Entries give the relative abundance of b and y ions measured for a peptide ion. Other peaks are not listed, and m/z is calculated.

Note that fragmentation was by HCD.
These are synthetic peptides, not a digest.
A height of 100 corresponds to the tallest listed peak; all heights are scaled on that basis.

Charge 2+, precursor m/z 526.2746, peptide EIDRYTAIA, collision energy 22
Mz = 203.139 relInt = 19 id = y2
Mz = 243.134 relInt = 2 id = b2
Mz = 274.176 relInt = 2 id = y3
Mz = 389.690 relInt = 2 id = b6^2
Mz = 425.209 relInt = 19 id = b7^2
Mz = 481.751 relInt = 18 id = b8^2
Mz = 677.325 relInt = 1 id = b5
Mz = 778.373 relInt = 6 id = b6
Mz = 809.415 relInt = 6 id = y7
Mz = 849.410 relInt = 100 id = b7
Mz = 962.494 relInt = 9 id = b8

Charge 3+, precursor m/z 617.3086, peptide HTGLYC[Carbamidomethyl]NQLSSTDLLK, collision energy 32
Mz = 147.113 relInt = 11 id = y1
Mz = 239.114 relInt = 15 id = b2
Mz = 260.197 relInt = 14 id = y2
Mz = 286.645 relInt = 8 id = b5^2
Mz = 296.135 relInt = 4 id = b3
Mz = 366.660 relInt = 8 id = b6^2
Mz = 373.281 relInt = 11 id = y3
Mz = 409.219 relInt = 54 id = b4
Mz = 423.682 relInt = 10 id = b7^2
Mz = 487.711 relInt = 17 id = b8^2
Mz = 488.308 relInt = 7 id = y4
Mz = 572.283 relInt = 73 id = b5
Mz = 676.388 relInt = 26 id = y6
Mz = 732.313 relInt = 25 id = b6
Mz = 763.420 relInt = 100 id = y7
Mz = 846.356 relInt = 13 id = b7
Mz = 876.504 relInt = 38 id = y8
Mz = 974.415 relInt = 23 id = b8
Mz = 1004.562 relInt = 3 id = y9
Mz = 1118.605 relInt = 3 id = y10

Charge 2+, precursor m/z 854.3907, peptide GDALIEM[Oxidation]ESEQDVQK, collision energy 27
Mz = 147.113 relInt = 16 id = y1
Mz = 244.093 relInt = 68 id = b3
Mz = 275.171 relInt = 23 id = y2
Mz = 357.177 relInt = 92 id = b4
Mz = 374.240 relInt = 12 id = y3
Mz = 470.261 relInt = 27 id = b5
Mz = 489.267 relInt = 18 id = y4
Mz = 599.304 relInt = 14 id = b6
Mz = 617.325 relInt = 15 id = y5
Mz = 619.764 relInt = 6 id = y10^2
Mz = 676.306 relInt = 15 id = y11^2
Mz = 732.848 relInt = 7 id = y12^2
Mz = 746.368 relInt = 17 id = y6
Mz = 833.400 relInt = 38 id = y7
Mz = 875.382 relInt = 8 id = b8
Mz = 962.443 relInt = 30 id = y8
Mz = 1109.478 relInt = 45 id = y9
Mz = 1238.521 relInt = 100 id = y10
Mz = 1351.605 relInt = 38 id = y11
Mz = 1433.610 relInt = 6 id = b13

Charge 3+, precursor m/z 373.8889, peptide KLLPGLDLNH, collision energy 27
Mz = 156.077 relInt = 48 id = y1
Mz = 192.106 relInt = 2 id = y3^2
Mz = 242.186 relInt = 2 id = b2
Mz = 249.619 relInt = 5 id = y4^2
Mz = 270.120 relInt = 29 id = y2
Mz = 306.161 relInt = 3 id = y5^2
Mz = 355.270 relInt = 37 id = b3
Mz = 383.204 relInt = 39 id = y3
Mz = 496.282 relInt = 2 id = y9^2
Mz = 498.231 relInt = 78 id = y4
Mz = 509.345 relInt = 100 id = b5
Mz = 611.315 relInt = 7 id = y5
Mz = 622.429 relInt = 6 id = b6
Mz = 668.336 relInt = 8 id = y6
Mz = 737.456 relInt = 2 id = b7

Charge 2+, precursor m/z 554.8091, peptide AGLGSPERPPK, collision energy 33
Mz = 129.066 relInt = 5 id = b2
Mz = 147.113 relInt = 5 id = y1
Mz = 242.150 relInt = 9 id = b3
Mz = 244.166 relInt = 4 id = y2
Mz = 299.171 relInt = 6 id = b4
Mz = 341.218 relInt = 15 id = y3
Mz = 362.211 relInt = 21 id = y6^2
Mz = 386.203 relInt = 8 id = b5
Mz = 405.727 relInt = 10 id = y7^2
Mz = 433.230 relInt = 1 id = b9^2
Mz = 434.238 relInt = 13 id = y8^2
Mz = 490.780 relInt = 15 id = y9^2
Mz = 497.319 relInt = 9 id = y4
Mz = 519.291 relInt = 14 id = y10^2
Mz = 626.362 relInt = 4 id = y5
Mz = 723.415 relInt = 100 id = y6
Mz = 768.400 relInt = 9 id = b8
Mz = 810.447 relInt = 24 id = y7
Mz = 867.468 relInt = 56 id = y8
Mz = 980.552 relInt = 4 id = y9
Mz = 1037.574 relInt = 1 id = y10

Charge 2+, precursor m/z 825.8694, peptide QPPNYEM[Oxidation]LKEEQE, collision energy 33
Mz = 148.060 relInt = 45 id = y1
Mz = 226.119 relInt = 16 id = b2
Mz = 276.119 relInt = 57 id = y2
Mz = 323.171 relInt = 11 id = b3
Mz = 405.162 relInt = 12 id = y3
Mz = 534.204 relInt = 11 id = y4
Mz = 662.299 relInt = 100 id = y5
Mz = 713.314 relInt = 42 id = y11^2
Mz = 761.840 relInt = 27 id = y12^2
Mz = 775.383 relInt = 51 id = y6
Mz = 922.419 relInt = 28 id = y7
Mz = 1051.461 relInt = 38 id = y8
Mz = 1214.525 relInt = 28 id = y9
Mz = 1328.568 relInt = 11 id = y10
Mz = 1425.620 relInt = 47 id = y11

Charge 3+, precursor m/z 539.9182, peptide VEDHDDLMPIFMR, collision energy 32
Mz = 175.119 relInt = 6 id = y1
Mz = 306.159 relInt = 3 id = y2
Mz = 332.186 relInt = 33 id = y5^2
Mz = 356.133 relInt = 3 id = b6^2
Mz = 453.228 relInt = 35 id = y3
Mz = 481.204 relInt = 4 id = b4
Mz = 566.312 relInt = 20 id = y4
Mz = 596.231 relInt = 5 id = b5
Mz = 663.365 relInt = 100 id = y5
Mz = 711.258 relInt = 25 id = b6
Mz = 794.405 relInt = 2 id = y6
Mz = 824.342 relInt = 49 id = b7
Mz = 955.383 relInt = 11 id = b8

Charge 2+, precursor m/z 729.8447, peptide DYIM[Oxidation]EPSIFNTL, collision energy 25
Mz = 132.102 relInt = 15 id = y1
Mz = 233.150 relInt = 90 id = y2
Mz = 279.098 relInt = 100 id = b2
Mz = 347.193 relInt = 27 id = y3
Mz = 392.182 relInt = 58 id = b3
Mz = 494.261 relInt = 31 id = y4
Mz = 539.217 relInt = 65 id = b4
Mz = 607.345 relInt = 6 id = y5
Mz = 668.260 relInt = 91 id = b5
Mz = 765.312 relInt = 8 id = b6
Mz = 791.430 relInt = 96 id = y7
Mz = 852.344 relInt = 14 id = b7
Mz = 920.472 relInt = 15 id = y8
Mz = 965.428 relInt = 79 id = b8
Mz = 1067.508 relInt = 17 id = y9
Mz = 1112.497 relInt = 53 id = b9
Mz = 1226.540 relInt = 29 id = b10
Mz = 1327.588 relInt = 6 id = b11

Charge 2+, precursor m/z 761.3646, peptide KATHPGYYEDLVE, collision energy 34
Mz = 148.060 relInt = 28 id = y1
Mz = 200.139 relInt = 2 id = b2
Mz = 247.129 relInt = 37 id = y2
Mz = 301.187 relInt = 2 id = b3
Mz = 378.195 relInt = 4 id = b7^2
Mz = 438.246 relInt = 46 id = b4
Mz = 459.727 relInt = 7 id = b8^2
Mz = 524.248 relInt = 12 id = b9^2
Mz = 535.299 relInt = 1 id = b5
Mz = 581.762 relInt = 100 id = b10^2
Mz = 592.320 relInt = 4 id = b6
Mz = 638.304 relInt = 24 id = b11^2
Mz = 687.838 relInt = 5 id = b12^2
Mz = 755.383 relInt = 11 id = b7
Mz = 918.447 relInt = 6 id = b8
Mz = 1047.489 relInt = 7 id = b9
Mz = 1084.483 relInt = 2 id = y9
Mz = 1162.516 relInt = 37 id = b10
Mz = 1275.600 relInt = 22 id = b11
Mz = 1374.669 relInt = 1 id = b12

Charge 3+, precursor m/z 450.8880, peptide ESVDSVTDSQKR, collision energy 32
Mz = 175.119 relInt = 14 id = y1
Mz = 217.082 relInt = 7 id = b2
Mz = 259.656 relInt = 6 id = y4^2
Mz = 303.214 relInt = 6 id = y2
Mz = 317.169 relInt = 4 id = y5^2
Mz = 367.693 relInt = 33 id = y6^2
Mz = 417.227 relInt = 19 id = y7^2
Mz = 431.272 relInt = 5 id = y3
Mz = 460.743 relInt = 31 id = y8^2
Mz = 518.257 relInt = 44 id = y9^2
Mz = 567.791 relInt = 6 id = y10^2
Mz = 611.307 relInt = 2 id = y11^2
Mz = 633.331 relInt = 36 id = y5
Mz = 734.379 relInt = 100 id = y6
Mz = 833.448 relInt = 11 id = y7
Mz = 920.480 relInt = 7 id = y8
Mz = 1035.506 relInt = 9 id = y9